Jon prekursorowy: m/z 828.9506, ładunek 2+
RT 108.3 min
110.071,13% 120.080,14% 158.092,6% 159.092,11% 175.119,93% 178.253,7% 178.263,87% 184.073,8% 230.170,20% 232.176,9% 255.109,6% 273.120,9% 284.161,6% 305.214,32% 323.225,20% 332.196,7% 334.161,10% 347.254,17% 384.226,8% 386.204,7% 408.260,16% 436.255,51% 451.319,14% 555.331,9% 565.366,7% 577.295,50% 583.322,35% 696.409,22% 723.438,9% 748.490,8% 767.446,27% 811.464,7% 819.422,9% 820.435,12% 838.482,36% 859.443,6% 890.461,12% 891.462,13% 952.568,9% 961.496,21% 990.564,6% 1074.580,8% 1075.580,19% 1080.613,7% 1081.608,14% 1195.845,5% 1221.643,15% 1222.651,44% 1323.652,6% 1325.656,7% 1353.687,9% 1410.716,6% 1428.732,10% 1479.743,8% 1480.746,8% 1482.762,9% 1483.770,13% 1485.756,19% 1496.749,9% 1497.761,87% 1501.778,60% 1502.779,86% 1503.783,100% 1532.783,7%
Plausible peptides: {"[+304.2071]-MFLAALESSLDR": "very high, 99%"}
Mass error: -0.7 ppm
Explained intensity: 39%
Backbone bonds with an ion: 7 of 11
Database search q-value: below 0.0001
Protein match: Tripartite motif-containing protein 72 (Trim72, Q1XH17)
Residues: 181-192
Observed mass: 1655.887 Da
Residues whose order the peaks leave open: L6-E7, S8-D11
Peak assignments: imm(F) at 120.080; y_1-NH3+ at 158.092; y_1+ at 175.119; y_2-NH3+ at 273.120; intact tag at 305.214; internal FLA at 332.196; y_3-NH3+ at 386.204; a_1+ at 408.260; b_1+ at 436.255; a_2+ at 555.331; y_5+ at 577.295; b_2+ at 583.322; b_3+ at 696.409; b_4+ at 767.446; y_7+ at 819.422; prec-NH3++ at 820.435; b_5+ at 838.482; y_8+ at 890.461; y_8+ M+1 at 891.462; y_9+ at 961.496; y_10+ at 1074.580; b_7+ at 1080.613; y_11+ at 1221.643

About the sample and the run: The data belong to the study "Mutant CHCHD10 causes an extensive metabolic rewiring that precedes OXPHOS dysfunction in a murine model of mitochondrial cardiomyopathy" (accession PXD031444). The sample was taken from Mus musculus. Sample conditions: material: heart. The enzyme used for digestion was trypsin. How were the spectra acquired? On Orbitrap Fusion Lumos, using HCD.